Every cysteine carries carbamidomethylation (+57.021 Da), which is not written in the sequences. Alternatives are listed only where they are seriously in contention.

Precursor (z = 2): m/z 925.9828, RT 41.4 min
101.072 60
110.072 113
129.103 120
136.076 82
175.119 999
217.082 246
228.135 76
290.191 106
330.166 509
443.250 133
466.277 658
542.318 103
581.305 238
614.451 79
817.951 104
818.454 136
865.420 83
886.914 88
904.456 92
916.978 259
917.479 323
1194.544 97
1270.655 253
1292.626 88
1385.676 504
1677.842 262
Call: SELLVVTQERDDYKR (high, 99%)
Modified residues: none
Calculated mass: 1849.9534 Da
Matched intensity: 72%
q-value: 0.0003
Source protein: MORC family CW-type zinc finger protein 3 (Morc3, F7BJB9)
Protein's organism: Mus musculus
Neutral mass: 1849.951 Da
Residues the ladder does not order: S1-E2, V6-D11, Y13-K14
Peak assignments: 175.119: y1 | 466.277: y3 | 330.166: b3 | 917.479: p-NH3^2 | 916.978: p-H2O^2 | 1270.655: b11 | 217.082: b2 | 581.305: y4 | 818.454: y13^2 iso1 | 443.250: b4 | 817.951: y13^2 | 542.318: b5 | 1292.626: y10-NH3 | 136.076: imm Y | 101.072: imm Q

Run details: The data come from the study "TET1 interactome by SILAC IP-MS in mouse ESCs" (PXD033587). Biological source: Mus musculus. The sample: material: embryonic stem cells; silac mix: Tet1 FLAG IP (light) vs empty vector IP (heavy). Protease: trypsin. Recorded with HCD fragmentation (instrument: LTQ Orbitrap Velos).